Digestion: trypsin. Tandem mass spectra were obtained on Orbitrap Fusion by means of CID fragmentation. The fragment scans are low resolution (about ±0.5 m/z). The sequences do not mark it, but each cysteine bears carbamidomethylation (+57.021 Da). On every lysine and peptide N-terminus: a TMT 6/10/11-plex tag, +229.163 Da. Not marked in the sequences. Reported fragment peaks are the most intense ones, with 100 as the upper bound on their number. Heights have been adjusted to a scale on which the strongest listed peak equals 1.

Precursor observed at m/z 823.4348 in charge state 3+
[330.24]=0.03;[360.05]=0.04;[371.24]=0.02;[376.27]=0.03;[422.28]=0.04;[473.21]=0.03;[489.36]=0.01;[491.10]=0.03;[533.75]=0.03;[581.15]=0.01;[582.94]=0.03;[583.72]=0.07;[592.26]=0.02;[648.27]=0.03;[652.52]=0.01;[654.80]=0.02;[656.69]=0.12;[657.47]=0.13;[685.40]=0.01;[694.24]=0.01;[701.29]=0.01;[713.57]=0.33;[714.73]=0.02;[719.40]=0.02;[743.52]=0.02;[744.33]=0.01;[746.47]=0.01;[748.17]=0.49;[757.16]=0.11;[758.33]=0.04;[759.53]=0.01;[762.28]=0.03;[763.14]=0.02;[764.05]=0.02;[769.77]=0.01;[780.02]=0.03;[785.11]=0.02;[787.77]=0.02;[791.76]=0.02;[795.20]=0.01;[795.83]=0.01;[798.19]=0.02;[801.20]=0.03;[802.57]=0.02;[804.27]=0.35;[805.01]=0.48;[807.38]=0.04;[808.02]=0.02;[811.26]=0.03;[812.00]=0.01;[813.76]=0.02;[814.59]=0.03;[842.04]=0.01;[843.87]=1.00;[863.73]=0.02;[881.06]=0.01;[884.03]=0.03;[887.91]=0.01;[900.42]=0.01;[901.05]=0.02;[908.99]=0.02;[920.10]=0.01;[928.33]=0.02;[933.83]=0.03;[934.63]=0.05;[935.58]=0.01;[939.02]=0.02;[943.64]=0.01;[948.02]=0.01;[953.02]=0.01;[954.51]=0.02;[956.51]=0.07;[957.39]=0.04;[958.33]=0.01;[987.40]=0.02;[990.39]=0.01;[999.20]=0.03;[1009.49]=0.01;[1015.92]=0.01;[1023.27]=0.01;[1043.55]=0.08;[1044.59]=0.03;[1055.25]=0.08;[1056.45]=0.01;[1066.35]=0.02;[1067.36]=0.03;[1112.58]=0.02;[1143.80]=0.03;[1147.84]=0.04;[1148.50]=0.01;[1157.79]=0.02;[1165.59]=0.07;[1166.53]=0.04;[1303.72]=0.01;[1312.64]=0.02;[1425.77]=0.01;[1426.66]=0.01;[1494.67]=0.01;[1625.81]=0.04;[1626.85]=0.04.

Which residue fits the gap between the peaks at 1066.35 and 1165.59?
With a residue mass of 99.07, valine (V) matches the gap of 99.24.

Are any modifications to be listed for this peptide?
None.

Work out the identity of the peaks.
y3+ +NAR (360.05); y4+ +L (473.21); y7++ +PCI (422.28); y8+ +L (956.51); y9+ +S (1043.55); b7+ (1066.35); b8+ +V (1165.59); b9++ +F (656.69); b10++ +L (713.57); b11++ +S (757.16); b12+ +L (1625.81); y14-H2O++ (814.59); b11-H2O++ (748.17); b12-H2O++ (804.27); y8+ M+1 (957.39); y9+ M+1 (1044.59); b8+ M+1 (1166.53); b12+ M+1 (1626.85)

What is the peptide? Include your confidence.
#1 MYGIENEVFLSLPCILNAR	very strong, 99%

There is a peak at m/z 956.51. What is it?
m/z 956.51 is labelled y8+, which refers to the last 8 residues (LPCILNAR), charge 1+.